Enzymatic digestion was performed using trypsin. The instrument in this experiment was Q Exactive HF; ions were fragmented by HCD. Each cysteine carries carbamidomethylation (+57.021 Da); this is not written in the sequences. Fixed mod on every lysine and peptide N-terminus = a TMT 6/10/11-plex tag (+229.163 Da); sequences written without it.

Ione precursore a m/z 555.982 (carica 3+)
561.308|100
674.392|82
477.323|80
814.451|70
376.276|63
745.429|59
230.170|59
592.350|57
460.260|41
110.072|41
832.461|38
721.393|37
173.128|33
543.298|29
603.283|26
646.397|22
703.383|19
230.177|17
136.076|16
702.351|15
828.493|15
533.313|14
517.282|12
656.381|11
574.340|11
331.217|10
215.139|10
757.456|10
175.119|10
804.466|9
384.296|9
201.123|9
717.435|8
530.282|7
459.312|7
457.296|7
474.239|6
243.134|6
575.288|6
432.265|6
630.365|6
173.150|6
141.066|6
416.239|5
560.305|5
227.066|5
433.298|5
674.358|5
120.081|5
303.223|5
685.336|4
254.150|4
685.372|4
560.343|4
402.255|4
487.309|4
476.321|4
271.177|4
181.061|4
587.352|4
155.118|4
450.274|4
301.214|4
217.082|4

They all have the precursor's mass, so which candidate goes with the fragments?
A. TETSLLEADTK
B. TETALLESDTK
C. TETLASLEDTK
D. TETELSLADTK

Select C (TETLASLEDTK).

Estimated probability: 99%
Assigned peaks: [(173.13, "internal SL-CO"), (201.12, "internal SL"), (215.14, "internal TL"), (217.08, "internal DT"), (230.17, "whole tag"), (243.13, "internal LE"), (303.22, "a1"), (331.22, "b1"), (376.28, "y1"), (432.27, "a2"), (459.31, "y2-H2O"), (460.26, "b2"), (477.32, "y2"), (533.31, "a3"), (543.30, "b3-H2O"), (561.31, "b3"), (574.34, "y3-H2O"), (592.35, "y3"), (646.40, "a4"), (656.38, "b4-H2O"), (674.39, "b4"), (703.38, "y4-H2O"), (717.44, "a5"), (721.39, "y4"), (745.43, "b5"), (804.47, "a6"), (814.45, "b6-H2O"), (832.46, "b6")]